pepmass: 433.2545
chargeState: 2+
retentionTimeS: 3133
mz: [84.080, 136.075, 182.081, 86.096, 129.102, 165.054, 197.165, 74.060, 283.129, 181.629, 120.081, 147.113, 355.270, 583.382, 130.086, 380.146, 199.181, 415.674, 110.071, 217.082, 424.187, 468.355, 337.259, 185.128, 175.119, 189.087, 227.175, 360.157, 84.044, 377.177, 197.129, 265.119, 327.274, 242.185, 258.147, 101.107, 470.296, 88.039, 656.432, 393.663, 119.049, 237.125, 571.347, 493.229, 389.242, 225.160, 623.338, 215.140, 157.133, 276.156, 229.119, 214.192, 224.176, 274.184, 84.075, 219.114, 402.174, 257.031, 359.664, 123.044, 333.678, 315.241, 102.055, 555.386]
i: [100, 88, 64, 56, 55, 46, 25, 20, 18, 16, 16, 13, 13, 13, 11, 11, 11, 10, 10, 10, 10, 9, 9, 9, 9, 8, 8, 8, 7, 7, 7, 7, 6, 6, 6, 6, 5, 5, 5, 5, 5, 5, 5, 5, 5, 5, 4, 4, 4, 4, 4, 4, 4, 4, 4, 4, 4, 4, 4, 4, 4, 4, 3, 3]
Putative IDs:
1) KIIIDTY	98%
PTMs: none; Chemical formula: C41H68N8O12; Monoisotopic mass: 864.4957 Da; Mass error: -1.4 ppm; Backbone bonds with an ion: 5 of 6; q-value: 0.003; Observed mass: 864.494 Da; Residues the ladder does not order: K1-I2
Fragment assignments:
74.060	imm(T)
84.080	imm(K-NH3)
86.096	imm(L/I)
88.039	imm(D)
101.107	a1
136.075	imm(Y)
182.081	y1
214.192	a2
224.176	b2-H2O
225.160	b2-NH3
242.185	b2
265.119	y2-H2O
283.129	y2
327.274	a3
337.259	b3-H2O
355.270	b3
380.146	y3-H2O
468.355	b4
493.229	y4-H2O
555.386	a5
583.382	b5

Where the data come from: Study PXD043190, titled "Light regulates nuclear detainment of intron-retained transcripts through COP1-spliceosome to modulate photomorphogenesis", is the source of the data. The biological material was derived from Arabidopsis thaliana. Sample details: genotype: DCS2 overexpression (YFP tag); treatment: immunoprecipitation bait DCS2 (YFP tag). Proteolysis was carried out with trypsin. The instrument in this experiment was Orbitrap Fusion; ions were fragmented by HCD.